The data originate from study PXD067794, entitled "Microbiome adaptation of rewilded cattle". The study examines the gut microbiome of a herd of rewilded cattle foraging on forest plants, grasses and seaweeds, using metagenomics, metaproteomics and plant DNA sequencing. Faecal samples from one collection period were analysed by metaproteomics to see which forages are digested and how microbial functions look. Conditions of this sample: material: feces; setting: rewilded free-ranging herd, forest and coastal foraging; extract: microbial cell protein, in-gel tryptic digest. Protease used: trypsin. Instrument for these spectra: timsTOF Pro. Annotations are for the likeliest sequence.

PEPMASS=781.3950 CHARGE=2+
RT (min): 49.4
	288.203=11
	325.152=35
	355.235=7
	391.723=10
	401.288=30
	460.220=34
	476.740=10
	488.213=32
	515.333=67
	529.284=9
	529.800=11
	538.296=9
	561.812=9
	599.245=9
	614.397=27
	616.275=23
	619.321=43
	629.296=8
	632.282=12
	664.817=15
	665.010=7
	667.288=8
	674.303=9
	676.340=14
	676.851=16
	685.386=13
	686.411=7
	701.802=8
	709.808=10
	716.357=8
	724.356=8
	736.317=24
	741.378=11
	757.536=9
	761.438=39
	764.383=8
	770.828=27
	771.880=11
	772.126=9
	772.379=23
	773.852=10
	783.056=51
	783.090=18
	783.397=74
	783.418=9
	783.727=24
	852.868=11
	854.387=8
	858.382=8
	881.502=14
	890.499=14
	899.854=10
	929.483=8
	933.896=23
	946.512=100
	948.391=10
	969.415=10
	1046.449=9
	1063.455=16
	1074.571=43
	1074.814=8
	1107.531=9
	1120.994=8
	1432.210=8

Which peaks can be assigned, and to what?
y2 +IR 288.20, y3 +L 401.29, y4 +N 515.33, y5 +V 614.40, y6 +M(+15.99) 761.44, y8 +GQ 946.51, y9 +Q 1074.57, y10²⁺ +Y 619.32, y11²⁺ +N 676.34, b3 +(-17.03)-QVN 325.15, b4 +Y 488.21, b5 +Q 616.28, b8 +GQM(+15.99) 948.39, y8-NH3 929.48, y9-NH3²⁺ 529.28, b5-NH3 599.25, a4 460.22, parent-H2O²⁺ 772.38

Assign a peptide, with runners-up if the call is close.
(-17.03)-QVNYQGQM(+15.99)VNLIR (confidence 0.99)

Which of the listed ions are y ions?
y2, y3, y4, y5, y6, y8, y9, y10 and y11.

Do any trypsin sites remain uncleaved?
None were missed.